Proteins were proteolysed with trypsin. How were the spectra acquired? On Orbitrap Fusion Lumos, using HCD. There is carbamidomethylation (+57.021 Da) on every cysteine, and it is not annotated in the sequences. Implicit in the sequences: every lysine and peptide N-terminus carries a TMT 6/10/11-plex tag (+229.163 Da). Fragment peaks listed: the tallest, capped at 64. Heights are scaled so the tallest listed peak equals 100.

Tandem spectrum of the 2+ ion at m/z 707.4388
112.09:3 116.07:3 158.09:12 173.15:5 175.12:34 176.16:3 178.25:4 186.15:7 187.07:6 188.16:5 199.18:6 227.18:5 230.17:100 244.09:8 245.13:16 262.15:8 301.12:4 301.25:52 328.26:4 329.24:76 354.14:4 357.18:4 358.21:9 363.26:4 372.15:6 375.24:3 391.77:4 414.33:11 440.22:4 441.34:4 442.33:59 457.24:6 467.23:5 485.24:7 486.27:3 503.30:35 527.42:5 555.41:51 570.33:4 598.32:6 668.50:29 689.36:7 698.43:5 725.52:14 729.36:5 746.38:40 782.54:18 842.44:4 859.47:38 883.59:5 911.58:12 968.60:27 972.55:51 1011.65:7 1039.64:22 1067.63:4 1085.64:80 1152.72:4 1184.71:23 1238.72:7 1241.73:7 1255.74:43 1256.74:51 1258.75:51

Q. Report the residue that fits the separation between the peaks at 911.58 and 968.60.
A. They sit 57.02 apart, and that matches glycine (G) (residue mass 57.02).

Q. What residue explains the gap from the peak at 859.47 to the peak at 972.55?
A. The two peaks differ by 113.08; this matches leucine or isoleucine (L/I), residue mass 113.08.

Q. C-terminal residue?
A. Arginine (R).

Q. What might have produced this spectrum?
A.
1. VILLGGEGALSR - firm

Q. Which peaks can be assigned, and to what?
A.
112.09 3 Imm-R-NH3
116.07 3 unassigned
158.09 12 y1-NH3
173.15 5 unassigned
175.12 34 y1
176.16 3 unassigned
178.25 4 unassigned
186.15 7 unassigned
187.07 6 internal-GE
188.16 5 unassigned
199.18 6 internal-IL-CO
227.18 5 internal-IL
230.17 100 intact tag
244.09 8 internal-GGE
245.13 16 y2-NH3
262.15 8 y2
301.12 4 internal-GGEG
301.25 52 a1
328.26 4 unassigned
329.24 76 b1
354.14 4 unassigned
357.18 4 internal-LGGE
358.21 9 y3-NH3
363.26 4 unassigned
372.15 6 unassigned
375.24 3 y3
391.77 4 unassigned
414.33 11 a2
440.22 4 unassigned
441.34 4 unassigned
442.33 59 b2
457.24 6 unassigned
467.23 5 unassigned
485.24 7 unassigned
486.27 3 y5-NH3
503.30 35 y5
527.42 5 a3
555.41 51 b3
570.33 4 unassigned
598.32 6 unassigned
668.50 29 b4
689.36 7 y7
698.43 5 parent-H2O^2
725.52 14 b5
729.36 5 y8-NH3
746.38 40 y8
782.54 18 b6
842.44 4 y9-NH3
859.47 38 y9
883.59 5 a7
911.58 12 b7
968.60 27 b8
972.55 51 y10
1011.65 7 a9
1039.64 22 b9
1067.63 4 y11-H2O
1085.64 80 y11
1152.72 4 b10
1184.71 23 unassigned
1238.72 7 unassigned
1241.73 7 unassigned
1255.74 43 unassigned
1256.74 51 unassigned
1258.75 51 unassigned

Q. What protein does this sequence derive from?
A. Putative cell wall binding repeat 2-containing protein (Dhaf_4506, B8FWK9), residues 369 to 380.